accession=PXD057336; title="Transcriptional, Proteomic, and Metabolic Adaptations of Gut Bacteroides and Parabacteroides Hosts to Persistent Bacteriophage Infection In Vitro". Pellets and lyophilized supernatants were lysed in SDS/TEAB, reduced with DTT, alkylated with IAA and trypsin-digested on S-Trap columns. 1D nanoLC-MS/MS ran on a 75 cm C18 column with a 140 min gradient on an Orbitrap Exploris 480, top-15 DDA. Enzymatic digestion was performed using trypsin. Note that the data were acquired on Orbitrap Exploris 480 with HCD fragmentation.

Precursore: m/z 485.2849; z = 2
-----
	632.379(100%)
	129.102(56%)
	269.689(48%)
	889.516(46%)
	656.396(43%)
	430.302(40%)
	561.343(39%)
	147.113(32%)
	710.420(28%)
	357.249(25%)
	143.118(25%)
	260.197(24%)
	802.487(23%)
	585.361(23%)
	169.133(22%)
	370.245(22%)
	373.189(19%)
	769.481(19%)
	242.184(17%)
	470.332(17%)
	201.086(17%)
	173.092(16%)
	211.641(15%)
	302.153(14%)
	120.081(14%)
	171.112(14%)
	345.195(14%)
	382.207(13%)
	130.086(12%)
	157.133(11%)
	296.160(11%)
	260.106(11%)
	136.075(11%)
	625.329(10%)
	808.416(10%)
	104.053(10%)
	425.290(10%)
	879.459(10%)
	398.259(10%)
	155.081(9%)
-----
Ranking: {"EALADLPIK": "99%"}
Mods: none
Monoisotopic mass: 968.5542 Da
Precursor mass error: +1.0 ppm
Explained intensity: 34%
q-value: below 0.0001
Organism: Bacteroides intestinalis
Precursor neutral mass: 968.555 Da
Peak assignments: y_1 = 147.113 | y_2 = 260.197 | y_3 = 357.249 | y_4 = 470.332 | y_5 = 585.361 | y_6 = 656.396 | y_7 = 769.481 | b_2 = 201.086 | y_1-H2O = 129.102 | y_1-NH3 = 130.086 | y_2-H2O = 242.184 | b_3-H2O = 296.160 | a_2 = 173.092